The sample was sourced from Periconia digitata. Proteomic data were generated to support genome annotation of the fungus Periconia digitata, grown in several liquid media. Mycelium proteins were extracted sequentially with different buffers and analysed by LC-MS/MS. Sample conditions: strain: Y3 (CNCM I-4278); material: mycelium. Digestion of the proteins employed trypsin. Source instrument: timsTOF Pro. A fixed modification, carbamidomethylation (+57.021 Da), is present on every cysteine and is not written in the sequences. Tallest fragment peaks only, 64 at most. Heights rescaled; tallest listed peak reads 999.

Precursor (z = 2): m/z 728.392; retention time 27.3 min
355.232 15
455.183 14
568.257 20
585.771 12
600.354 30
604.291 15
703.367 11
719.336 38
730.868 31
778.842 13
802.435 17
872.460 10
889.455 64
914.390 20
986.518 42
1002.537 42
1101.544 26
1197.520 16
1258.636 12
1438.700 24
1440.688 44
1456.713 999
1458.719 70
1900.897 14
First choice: VVGVDPSVVTAADAR (prob. 90%)
Modified residues: none | Elemental formula: C62H106N18O22 | Theoretical neutral mass: 1454.7729 Da | Backbone bonds with an ion: 4 of 14 | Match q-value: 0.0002 | Source protein: Probable Xaa-Pro aminopeptidase P (PDIGIT_LOCUS6331, A0A9W4UBJ9) | Protein positions: 149-163 | Species: Periconia digitata | Order not fixed by the main ion series: V1-V4, P6-S7, V9-R15
Marked peaks: 355.232: b4, 703.367: y7, 802.435: y8, 986.518: y10, 1101.544: y11